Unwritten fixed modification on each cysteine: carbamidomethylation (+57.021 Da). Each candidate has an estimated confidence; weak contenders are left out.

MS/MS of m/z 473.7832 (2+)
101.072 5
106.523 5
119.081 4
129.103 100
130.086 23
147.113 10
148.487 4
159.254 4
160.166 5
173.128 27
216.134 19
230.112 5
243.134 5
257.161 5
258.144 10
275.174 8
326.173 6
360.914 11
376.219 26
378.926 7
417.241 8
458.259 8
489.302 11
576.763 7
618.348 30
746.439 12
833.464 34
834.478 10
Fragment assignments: 101.07 [imm. Q] | 129.10 [y1-H2O] | 130.09 [y1-NH3] | 147.11 [y1] | 173.13 [a2] | 216.13 [int(SK)] | 230.11 [int(TQ)] | 243.13 [int(EI)] | 257.16 [y2-H2O] | 258.14 [y2-NH3] | 275.17 [y2] | 376.22 [y3] | 417.24 [y7(2+)] | 458.26 [b4] | 489.30 [y4] | 618.35 [y5] | 746.44 [y6] | 833.46 [y7]
Peptide: ISKEITQK 99%
Mass error: +2.5 ppm
Share of listed intensity explained: 85%
Bonds covered: 7 of 7
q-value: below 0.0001

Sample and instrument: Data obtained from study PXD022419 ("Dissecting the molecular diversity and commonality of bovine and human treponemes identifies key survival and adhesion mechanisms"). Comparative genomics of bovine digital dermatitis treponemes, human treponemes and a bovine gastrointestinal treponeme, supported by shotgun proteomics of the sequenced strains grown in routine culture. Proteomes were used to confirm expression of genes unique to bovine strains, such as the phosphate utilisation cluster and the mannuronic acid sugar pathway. Recorded for this sample: material: cell pellet. Digest: trypsin. The mass spectrometer used for acquisition was Q Exactive.